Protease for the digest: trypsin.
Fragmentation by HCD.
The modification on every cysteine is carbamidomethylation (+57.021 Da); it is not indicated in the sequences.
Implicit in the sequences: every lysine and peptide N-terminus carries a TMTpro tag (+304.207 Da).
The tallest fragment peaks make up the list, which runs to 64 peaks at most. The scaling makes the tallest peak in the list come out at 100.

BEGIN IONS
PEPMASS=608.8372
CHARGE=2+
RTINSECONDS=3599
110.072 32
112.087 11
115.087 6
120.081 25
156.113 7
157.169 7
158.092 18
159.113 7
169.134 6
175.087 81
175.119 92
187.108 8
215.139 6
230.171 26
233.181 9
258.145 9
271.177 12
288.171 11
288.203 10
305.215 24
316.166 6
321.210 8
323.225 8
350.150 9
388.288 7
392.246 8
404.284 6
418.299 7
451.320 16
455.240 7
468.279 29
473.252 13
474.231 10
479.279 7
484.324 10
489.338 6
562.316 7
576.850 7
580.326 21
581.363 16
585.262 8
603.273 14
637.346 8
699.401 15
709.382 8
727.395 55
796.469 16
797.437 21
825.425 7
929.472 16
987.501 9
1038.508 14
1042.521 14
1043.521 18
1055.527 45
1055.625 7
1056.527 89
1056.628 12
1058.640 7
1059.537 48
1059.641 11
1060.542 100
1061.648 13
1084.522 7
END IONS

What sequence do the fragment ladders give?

Given a precursor m/z of 608.8372 and a charge of 2+, the neutral mass equals 1215.660 Da.

y-ion ladder, read starting at the C-terminus, from H2O plus a proton (19.018):
y1 175.119: +156.101 = R
y2 288.203: +113.084 = L/I
y4 637.346: +349.143 = a gap (could be W + Y, in either order)
y6 825.425: +188.079 = a gap (could be G + M, or S + T, in either order)
Difference between MH+ and the last y ion: 391.24 = S with the terminal +304.21

The b-ion series, read from the N-terminus, with a start of 1.007 (one proton):
b1 392.246: +391.239 = S with the terminal +304.21
b2 479.279: +87.033 = S
b3 580.326: +101.047 = T
b4 727.395: +147.069 = F
b ion 929.472: +202.077 = a gap (could be A + M, or D + S, or T + T, in either order)
The whole peptide (MH+ - H2O) lies 269.18 above the last b ion, matching a gap (could be L/I + R, in either order)

So far the sequence reads SSTF[gap 202.077]LR, with masses in place of the unread parts. Leu and Ile weigh the same, so both are written L.

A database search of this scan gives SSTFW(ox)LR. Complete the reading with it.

W(ox) accounts for the 202.077 gap (calc. 202.074).
Peptide mass: 1215.657 Da (calculated).

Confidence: 0.90
Peaks accounted for: 112.087 = imm R-17, 120.081 = imm F, 158.092 = y1-17, 175.119 = y1, 271.177 = y2-17, 288.203 = y2, 305.215 = intact tag, 392.246 = b1, 473.252 = y3-17, 479.279 = b2, 562.316 = b3-18, 580.326 = b3, 637.346 = y4, 699.401 = a4, 709.382 = b4-18, 727.395 = b4, 825.425 = y6, 929.472 = b5